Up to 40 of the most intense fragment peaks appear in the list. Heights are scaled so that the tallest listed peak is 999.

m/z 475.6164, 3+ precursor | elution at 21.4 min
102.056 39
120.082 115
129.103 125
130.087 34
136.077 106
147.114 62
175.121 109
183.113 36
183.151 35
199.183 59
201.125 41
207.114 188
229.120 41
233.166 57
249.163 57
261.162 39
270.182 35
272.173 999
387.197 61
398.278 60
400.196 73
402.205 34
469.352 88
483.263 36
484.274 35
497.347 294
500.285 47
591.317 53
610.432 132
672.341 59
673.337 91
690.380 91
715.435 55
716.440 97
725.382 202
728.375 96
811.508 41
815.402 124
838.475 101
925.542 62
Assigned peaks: 175.121 -> y(1), 272.173 -> y(2), 387.197 -> y(3), 500.285 -> y(4), 728.375 -> y(7), 815.402 -> y(8), 398.278 -> b(4), 497.347 -> b(5), 610.432 -> b(6), 811.508 -> b(9), 925.542 -> b(10), 483.263 -> y(4)-NH3, 469.352 -> a(5), 183.113 -> int(LS-H2O), 201.125 -> int(LS), 229.120 -> int(ID), 270.182 -> int(VGL)
Top candidate: KVGLVLSGGNIDPR - 0.99
PTMs: none; Calculated mass: 1423.8147 Da; Precursor mass error: +8.9 ppm; From protein: Threonine ammonia-lyase (C3Y92_17470, A0A4P6HPA5); Protein positions: 294-307; Order not fixed by the main ion series: K1-L4

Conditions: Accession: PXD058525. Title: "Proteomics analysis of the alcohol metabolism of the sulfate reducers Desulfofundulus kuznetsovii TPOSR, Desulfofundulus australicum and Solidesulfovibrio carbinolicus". Recorded for this sample: material: cells; genotype: wild type; treatment: electron donor: ethanol; dose: 20 mM; medium: sulfate basal medium with cobalt and vitamin B12; time: mid-exponential phase. Peptides were generated by digestion with trypsin. Which instrument and fragmentation? Orbitrap Exploris 480 and HCD.